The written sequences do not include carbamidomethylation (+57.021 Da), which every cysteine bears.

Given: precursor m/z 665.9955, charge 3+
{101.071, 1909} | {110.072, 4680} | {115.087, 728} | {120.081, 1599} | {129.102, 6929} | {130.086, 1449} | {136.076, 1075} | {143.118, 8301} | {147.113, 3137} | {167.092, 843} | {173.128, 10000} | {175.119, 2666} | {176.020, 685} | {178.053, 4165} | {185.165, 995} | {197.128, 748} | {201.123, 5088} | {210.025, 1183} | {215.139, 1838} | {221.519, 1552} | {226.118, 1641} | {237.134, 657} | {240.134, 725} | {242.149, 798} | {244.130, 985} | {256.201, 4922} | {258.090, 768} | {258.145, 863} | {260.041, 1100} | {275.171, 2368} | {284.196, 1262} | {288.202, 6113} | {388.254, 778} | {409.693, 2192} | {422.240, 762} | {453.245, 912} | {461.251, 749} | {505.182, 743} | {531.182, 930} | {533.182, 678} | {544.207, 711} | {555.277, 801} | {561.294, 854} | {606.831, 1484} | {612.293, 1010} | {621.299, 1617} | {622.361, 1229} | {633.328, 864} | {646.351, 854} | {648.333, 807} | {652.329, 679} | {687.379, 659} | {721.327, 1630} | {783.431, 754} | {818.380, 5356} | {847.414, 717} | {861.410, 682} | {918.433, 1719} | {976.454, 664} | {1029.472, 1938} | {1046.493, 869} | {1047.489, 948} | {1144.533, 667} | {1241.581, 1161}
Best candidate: TVVDKPDPPAGTPCASDIR - 99%
Modifications: only the fixed ones; Formula: C84H138N24O30S; Monoisotopic mass: 1994.9731 Da; Mass error: -4.2 ppm; Bonds covered: 10 of 18; From protein: Myosin light chain kinase, smooth muscle (MYLK, Q15746); Residues: 1326-1344; Organism: Homo sapiens
Ion assignments: 173.13 a2; 175.12 y1; 201.12 b2; 226.12 internal PAG; 288.20 y2; 409.69 y7²⁺; 531.18 internal PCASD; 561.29 y5; 612.29 y12-H2O²⁺; 621.30 y12²⁺; 622.36 b6-H2O; 721.33 y6; 818.38 y7; 976.45 y9; 1029.47 y10-H2O; 1047.49 y10; 1144.53 y11; 1241.58 y12

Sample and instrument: The sample was taken from Homo sapiens. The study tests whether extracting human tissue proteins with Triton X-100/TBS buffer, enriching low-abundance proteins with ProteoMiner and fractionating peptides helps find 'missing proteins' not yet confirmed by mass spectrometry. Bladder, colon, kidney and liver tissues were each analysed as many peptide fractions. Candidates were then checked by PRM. Sample conditions: material: liver tissue; method: LC-MS/MS, Q Exactive HF. MS/MS fragmentation: HCD.